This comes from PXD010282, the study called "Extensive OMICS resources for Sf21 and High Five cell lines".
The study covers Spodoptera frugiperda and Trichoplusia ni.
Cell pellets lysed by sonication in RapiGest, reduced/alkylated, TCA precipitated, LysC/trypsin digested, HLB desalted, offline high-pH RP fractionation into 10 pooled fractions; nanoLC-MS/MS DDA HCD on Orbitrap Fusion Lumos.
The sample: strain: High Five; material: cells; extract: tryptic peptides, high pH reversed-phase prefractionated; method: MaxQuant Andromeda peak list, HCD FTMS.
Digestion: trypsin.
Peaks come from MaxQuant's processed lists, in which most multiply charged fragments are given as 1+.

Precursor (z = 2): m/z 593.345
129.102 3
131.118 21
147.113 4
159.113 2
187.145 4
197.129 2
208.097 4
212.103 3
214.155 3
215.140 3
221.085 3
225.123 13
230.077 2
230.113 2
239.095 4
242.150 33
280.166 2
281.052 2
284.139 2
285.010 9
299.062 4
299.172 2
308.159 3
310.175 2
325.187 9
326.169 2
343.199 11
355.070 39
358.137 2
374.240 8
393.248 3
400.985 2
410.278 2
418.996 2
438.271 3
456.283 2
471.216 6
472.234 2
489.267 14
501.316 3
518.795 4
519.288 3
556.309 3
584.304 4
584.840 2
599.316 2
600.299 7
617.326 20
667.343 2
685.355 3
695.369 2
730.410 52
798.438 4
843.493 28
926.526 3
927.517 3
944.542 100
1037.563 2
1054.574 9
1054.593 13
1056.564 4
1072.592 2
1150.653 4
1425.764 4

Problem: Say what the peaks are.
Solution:
- y(1) +K, 147.113
- y(3) +NI, 374.240
- y(4) +D, 489.267
- y(5) +Q, 617.326
- y(6) +L, 730.410
- y(7) +I, 843.493
- y(8) +T, 944.542
- y(9) +Q, 1072.592
- b(2) +LQ, 242.150
- b(3) +T, 343.199
- b(4) +I, 456.283
- y(1)-H2O, 129.102
- y(5)-H2O, 599.316
- y(5)-NH3, 600.299
- y(8)-H2O, 926.526
- y(8)-NH3, 927.517
- y(9)-H2O, 1054.593
- b(2)-NH3, 225.123
- b(3)-H2O, 325.187
- b(3)-NH3, 326.169
- b(4)-H2O, 438.271
- a(2), 214.155
- int TI-CO, 187.145
- int TI-H2O, 197.129
- int QT-H2O, 212.103
- int TI, 215.140
- int DN, 230.077
- int QT, 230.113
- int QDN, 358.137

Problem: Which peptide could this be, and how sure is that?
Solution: LQTILQDNIK
Probability correct: 99%

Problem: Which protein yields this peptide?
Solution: Dolichyl-diphosphooligosaccharide--protein glycosyltransferase subunit 2 (LOC113496346, A0A7E5VSK8, Trichoplusia ni), residues 29 to 38.

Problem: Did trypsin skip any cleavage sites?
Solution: Zero.